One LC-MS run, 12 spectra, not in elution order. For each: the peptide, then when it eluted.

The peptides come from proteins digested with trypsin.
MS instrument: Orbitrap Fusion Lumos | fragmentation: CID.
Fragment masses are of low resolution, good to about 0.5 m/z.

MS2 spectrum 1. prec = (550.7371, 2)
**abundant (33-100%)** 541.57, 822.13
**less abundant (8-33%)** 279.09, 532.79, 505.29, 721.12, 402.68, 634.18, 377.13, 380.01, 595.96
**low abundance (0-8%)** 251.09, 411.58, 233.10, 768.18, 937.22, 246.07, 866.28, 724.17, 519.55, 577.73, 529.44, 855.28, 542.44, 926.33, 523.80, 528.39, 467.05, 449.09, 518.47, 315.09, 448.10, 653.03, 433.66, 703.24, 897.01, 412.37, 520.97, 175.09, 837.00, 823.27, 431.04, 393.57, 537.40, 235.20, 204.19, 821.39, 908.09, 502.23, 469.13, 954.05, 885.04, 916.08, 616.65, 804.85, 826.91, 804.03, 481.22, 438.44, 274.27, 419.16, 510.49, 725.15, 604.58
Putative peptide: YDTSEQMAR, almost certain, 99%
Fragment assignments: 541.57 precursor-H2O++ | 822.13 y7 | 279.09 b2 | 505.29 y4 | 721.12 y6 | 402.68 y7-H2O++ | 634.18 y5 | 377.13 y3 | 380.01 b3 | 595.96 b5 | 251.09 a2 | 411.58 y7++ | 937.22 y8 | 246.07 y2 | 724.17 b6 | 855.28 b7 | 926.33 b8 | 467.05 b4 | 449.09 b4-H2O | 703.24 y6-H2O | 175.09 y1 | 823.27 y7 iso1 | 725.15 b6 iso1
RT (min): 8.8

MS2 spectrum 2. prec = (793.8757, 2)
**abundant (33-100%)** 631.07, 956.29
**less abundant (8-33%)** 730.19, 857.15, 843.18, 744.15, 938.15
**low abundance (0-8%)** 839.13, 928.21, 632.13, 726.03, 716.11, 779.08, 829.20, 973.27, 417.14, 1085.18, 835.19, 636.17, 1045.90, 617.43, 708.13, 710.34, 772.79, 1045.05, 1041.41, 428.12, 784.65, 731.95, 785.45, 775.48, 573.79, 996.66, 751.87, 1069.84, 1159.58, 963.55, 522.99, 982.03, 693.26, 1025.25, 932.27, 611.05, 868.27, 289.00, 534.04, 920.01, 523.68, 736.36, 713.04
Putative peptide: C(nem)SWEILVPNMNR, almost certain, 99%
Fragment assignments: 631.07 y5 | 956.29 y8 | 730.19 y6 | 857.15 b6 | 843.18 y7 | 744.15 b5 | 938.15 b7-H2O | 839.13 b6-H2O | 928.21 a7 | 632.13 y5 iso1 | 726.03 b5-H2O | 716.11 a5 | 829.20 a6
RT (min): 105.8

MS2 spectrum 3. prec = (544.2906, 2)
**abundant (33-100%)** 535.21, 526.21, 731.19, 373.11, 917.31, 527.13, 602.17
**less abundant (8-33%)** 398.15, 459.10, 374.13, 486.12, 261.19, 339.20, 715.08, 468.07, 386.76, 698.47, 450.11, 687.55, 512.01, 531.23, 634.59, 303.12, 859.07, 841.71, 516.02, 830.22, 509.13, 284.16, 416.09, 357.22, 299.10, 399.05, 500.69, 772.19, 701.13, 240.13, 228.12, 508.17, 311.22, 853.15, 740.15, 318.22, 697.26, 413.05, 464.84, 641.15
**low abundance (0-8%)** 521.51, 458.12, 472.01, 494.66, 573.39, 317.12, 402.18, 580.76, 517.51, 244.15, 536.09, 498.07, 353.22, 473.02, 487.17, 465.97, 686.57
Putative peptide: LNEEADIKR, highly likely, 95%
Fragment assignments: 535.21 precursor-H2O++ | 731.19 y6 | 602.17 y5 | 398.15 y3-H2O | 486.12 b4 | 468.07 b4-H2O | 531.23 y4 | 303.12 y2 | 416.09 y3 | 357.22 b3 or y6-H2O++ | 399.05 y3-H2O iso1 | 228.12 b2 | 458.12 a4 | 487.17 b4 iso1
RT (min): 13.4

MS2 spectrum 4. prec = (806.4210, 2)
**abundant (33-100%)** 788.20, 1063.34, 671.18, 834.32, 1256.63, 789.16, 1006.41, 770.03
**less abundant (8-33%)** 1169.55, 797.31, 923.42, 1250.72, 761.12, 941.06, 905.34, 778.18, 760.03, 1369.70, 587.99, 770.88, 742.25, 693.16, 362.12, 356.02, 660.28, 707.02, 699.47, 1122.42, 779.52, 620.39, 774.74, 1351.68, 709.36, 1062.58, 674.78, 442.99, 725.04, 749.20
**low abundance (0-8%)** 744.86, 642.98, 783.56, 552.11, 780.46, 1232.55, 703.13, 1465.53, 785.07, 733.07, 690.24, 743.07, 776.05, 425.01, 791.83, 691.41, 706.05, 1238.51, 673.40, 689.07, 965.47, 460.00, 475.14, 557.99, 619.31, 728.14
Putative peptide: NQLSYTAYPLVTNK, almost certain, 99%
Fragment assignments: 671.18 y6 | 834.32 y7 | 1256.63 y11 | 1006.41 y9 | 1169.55 y10 | 797.31 precursor-H2O++ | 923.42 b8-H2O | 1250.72 b11 | 761.12 b7-NH3 | 941.06 b8 | 905.34 y8 | 778.18 b7 | 1369.70 y12 | 587.99 b5-H2O | 362.12 y3 | 356.02 b3 | 707.02 b6 | 1351.68 b12 or y12-H2O | 442.99 b4 | 749.20 y13++ | 1232.55 b11-H2O | 1465.53 b13 | 690.24 b6-NH3 | 425.01 b4-H2O | 1238.51 y11-H2O | 689.07 b6-H2O
RT (min): 57.4

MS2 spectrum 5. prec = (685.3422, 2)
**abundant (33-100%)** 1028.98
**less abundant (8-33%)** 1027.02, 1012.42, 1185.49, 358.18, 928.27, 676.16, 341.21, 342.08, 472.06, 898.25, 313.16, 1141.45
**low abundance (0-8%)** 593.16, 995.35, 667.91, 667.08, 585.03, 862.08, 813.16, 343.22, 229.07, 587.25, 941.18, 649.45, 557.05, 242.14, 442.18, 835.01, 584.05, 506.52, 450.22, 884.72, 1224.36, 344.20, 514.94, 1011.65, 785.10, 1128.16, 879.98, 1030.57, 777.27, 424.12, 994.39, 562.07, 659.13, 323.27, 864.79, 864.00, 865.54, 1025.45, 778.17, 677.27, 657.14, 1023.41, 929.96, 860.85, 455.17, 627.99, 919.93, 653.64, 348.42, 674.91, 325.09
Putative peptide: ALGVTDC(nem)LNPNK, almost certain, 99%
Fragment assignments: 1028.98 y8 | 1012.42 b9 | 1185.49 y10 | 358.18 y3 | 928.27 y7 | 676.16 precursor-H2O++ | 341.21 b4 | 472.06 y4 | 898.25 b8 | 313.16 a4 | 593.16 y10++ | 995.35 b9-NH3 | 585.03 y5 | 813.16 y6 | 557.05 b6 | 242.14 b3 | 442.18 b5 | 785.10 b7 | 424.12 b5-H2O | 994.39 b9-H2O
RT (min): 59.9

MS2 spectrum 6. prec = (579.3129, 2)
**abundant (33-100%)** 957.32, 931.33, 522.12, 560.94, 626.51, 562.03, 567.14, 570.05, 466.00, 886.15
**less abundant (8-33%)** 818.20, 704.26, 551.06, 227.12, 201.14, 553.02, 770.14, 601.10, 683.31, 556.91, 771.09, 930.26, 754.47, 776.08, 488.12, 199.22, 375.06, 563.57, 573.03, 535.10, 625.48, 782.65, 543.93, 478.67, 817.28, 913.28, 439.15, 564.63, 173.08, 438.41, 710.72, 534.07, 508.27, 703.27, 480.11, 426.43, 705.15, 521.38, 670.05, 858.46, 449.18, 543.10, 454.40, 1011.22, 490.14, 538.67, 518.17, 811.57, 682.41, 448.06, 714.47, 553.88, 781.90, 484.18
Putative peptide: SLADGILLC(nem)K, almost certain, 99%
Fragment assignments: 957.32 y8 | 570.05 precursor-H2O++ | 886.15 y7 | 601.10 y4 | 556.91 b6 | 488.12 y3 | 375.06 y2 | 670.05 b7 | 1011.22 b9
RT (min): 87.0

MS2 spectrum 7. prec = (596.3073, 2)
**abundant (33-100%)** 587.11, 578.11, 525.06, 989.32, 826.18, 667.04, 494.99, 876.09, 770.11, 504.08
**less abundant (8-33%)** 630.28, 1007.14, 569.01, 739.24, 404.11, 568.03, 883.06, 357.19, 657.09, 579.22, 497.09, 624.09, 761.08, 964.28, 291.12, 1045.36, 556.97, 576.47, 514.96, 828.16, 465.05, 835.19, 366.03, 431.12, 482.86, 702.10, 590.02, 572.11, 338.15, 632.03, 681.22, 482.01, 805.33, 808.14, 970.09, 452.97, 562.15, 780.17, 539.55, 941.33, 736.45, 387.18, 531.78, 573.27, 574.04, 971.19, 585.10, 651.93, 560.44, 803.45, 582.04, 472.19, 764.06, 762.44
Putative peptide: MAYSDVPAPLK, almost certain, 99%
Fragment assignments: 587.11 precursor-H2O++ | 525.06 y5 | 989.32 y9 | 826.18 y8 | 667.04 b6 | 494.99 y9++ | 739.24 y7 | 568.03 b5 | 357.19 y3 | 624.09 y6 | 1045.36 b10 | 835.19 b8 | 366.03 b3 | 452.97 b4 | 764.06 b7
RT (min): 47.5

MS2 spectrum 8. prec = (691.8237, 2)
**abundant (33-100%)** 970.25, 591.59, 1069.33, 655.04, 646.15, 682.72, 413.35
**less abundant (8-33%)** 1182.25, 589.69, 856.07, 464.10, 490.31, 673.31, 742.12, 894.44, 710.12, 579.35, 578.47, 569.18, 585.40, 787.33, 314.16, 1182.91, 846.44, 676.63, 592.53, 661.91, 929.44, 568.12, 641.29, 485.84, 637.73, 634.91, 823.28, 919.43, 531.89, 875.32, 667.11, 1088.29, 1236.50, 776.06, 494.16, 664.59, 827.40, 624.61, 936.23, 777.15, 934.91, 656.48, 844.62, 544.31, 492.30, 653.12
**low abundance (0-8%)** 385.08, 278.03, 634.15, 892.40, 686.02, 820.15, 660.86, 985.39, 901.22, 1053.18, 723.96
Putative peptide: AELVNNYDWMK, almost certain, 99%
Fragment assignments: 970.25 y7 | 591.59 y9++ | 1069.33 y8 | 682.72 precursor-H2O++ | 413.35 b4 | 1182.25 y9 | 856.07 y6 | 464.10 y3 | 742.12 y5 | 579.35 y4 | 787.33 b7-NH3 | 314.16 b3 | 641.29 b6 | 485.84 y7++ | 919.43 b8 | 1088.29 b9-NH3 | 1236.50 b10 | 656.48 y10++ | 385.08 a4 | 278.03 y2 | 901.22 b8-H2O
RT (min): 58.7

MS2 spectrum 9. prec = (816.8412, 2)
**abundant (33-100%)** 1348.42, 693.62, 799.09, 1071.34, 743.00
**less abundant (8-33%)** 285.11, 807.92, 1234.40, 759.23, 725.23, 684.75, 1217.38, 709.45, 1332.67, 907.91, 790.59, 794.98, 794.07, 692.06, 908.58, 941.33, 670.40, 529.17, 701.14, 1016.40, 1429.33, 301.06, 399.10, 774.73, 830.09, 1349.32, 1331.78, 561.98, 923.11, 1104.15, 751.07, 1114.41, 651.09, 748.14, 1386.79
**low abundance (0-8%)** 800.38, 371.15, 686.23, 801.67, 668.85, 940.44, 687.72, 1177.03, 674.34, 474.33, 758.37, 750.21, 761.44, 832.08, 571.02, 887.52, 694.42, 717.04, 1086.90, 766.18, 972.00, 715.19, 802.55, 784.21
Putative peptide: FHNYYSEYC(nem)PGK, almost certain, 99%
Fragment assignments: 1348.42 y10 | 1071.34 y8 | 285.11 b2 | 807.92 precursor-H2O++ | 1234.40 y9 | 725.23 b5 | 1217.38 y9-NH3 | 941.33 b7 | 529.17 y4 | 301.06 y3 | 399.10 b3 | 1349.32 y10 iso1 | 371.15 a3 | 674.34 y5-H2O | 715.19 b10++ | 784.21 a6
RT (min): 35.3

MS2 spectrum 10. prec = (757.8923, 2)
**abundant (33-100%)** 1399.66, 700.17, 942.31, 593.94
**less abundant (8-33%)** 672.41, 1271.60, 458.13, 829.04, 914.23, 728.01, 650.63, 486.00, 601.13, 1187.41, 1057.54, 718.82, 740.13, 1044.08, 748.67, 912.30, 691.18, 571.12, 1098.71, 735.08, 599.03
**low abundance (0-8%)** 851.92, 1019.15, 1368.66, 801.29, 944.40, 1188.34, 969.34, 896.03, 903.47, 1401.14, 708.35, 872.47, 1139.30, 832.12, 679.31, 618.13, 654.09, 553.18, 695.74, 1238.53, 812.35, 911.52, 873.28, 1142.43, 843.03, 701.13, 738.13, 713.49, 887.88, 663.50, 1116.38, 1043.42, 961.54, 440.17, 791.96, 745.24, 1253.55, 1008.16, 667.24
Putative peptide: STLGVLTELC(nem)EKP, almost certain, 99%
Fragment assignments: 1399.66 b12 | 700.17 b12++ | 672.41 b7 | 1271.60 b11 | 458.13 b5 | 914.23 b9 | 601.13 y4 | 1057.54 y8 | 748.67 precursor-H2O++ | 571.12 b6 | 801.29 b8 | 944.40 y7 | 553.18 b6-H2O | 1142.43 b10 | 440.17 b5-H2O | 1253.55 b11-H2O
RT (min): 102.2

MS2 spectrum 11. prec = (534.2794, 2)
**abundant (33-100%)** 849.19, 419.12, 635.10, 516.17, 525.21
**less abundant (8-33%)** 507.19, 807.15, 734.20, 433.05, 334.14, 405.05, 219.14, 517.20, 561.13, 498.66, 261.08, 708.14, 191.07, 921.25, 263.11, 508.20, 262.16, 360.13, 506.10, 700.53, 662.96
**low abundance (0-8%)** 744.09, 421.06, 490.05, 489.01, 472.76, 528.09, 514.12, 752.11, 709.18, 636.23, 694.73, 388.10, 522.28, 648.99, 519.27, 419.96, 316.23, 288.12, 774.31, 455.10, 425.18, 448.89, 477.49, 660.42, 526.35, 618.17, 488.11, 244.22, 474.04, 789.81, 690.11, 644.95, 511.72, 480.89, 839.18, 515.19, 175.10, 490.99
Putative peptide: AFDVQFVNK, almost certain, 99%
Fragment assignments: 849.19 y7 | 635.10 y5 | 525.21 precursor-H2O++ | 507.19 y4 | 807.15 b7 | 734.20 y6 | 433.05 b4 | 334.14 b3 | 405.05 a4 | 219.14 b2 | 561.13 b5 | 498.66 y8++ | 261.08 y2 | 708.14 b6 | 191.07 a2 | 921.25 b8 | 508.20 y4 iso1 | 360.13 y3 | 709.18 b6 iso1 | 636.23 y5 iso1 | 618.17 y5-NH3 | 690.11 b6-H2O
RT (min): 46.4

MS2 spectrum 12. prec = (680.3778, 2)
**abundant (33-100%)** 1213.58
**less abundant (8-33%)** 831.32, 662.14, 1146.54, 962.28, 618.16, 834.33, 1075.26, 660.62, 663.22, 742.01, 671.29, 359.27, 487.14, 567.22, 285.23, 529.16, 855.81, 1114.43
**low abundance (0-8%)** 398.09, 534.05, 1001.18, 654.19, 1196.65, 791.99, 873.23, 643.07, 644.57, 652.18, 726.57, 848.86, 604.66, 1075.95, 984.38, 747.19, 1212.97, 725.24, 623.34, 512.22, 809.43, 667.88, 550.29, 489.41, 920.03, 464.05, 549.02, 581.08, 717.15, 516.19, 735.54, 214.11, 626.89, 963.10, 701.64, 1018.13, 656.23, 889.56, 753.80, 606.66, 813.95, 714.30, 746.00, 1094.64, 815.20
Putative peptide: NVALMNVMQLVK, almost certain, 99%
Fragment assignments: 1213.58 b11 | 831.32 y7 | 1146.54 y10 | 962.28 y8 | 618.16 y5 | 1075.26 y9 | 742.01 b7 | 671.29 precursor-H2O++ | 359.27 y3 or y6++ | 487.14 y4 | 285.23 b3 | 529.16 b5 | 1114.43 b10 | 398.09 b4 | 873.23 b8 | 643.07 b6 | 984.38 b9-NH3 | 725.24 b7-NH3 | 623.34 y11++ | 512.22 b5-NH3 | 717.15 y6 | 214.11 b2 | 963.10 y8 iso1 | 714.30 a7
RT (min): 106.5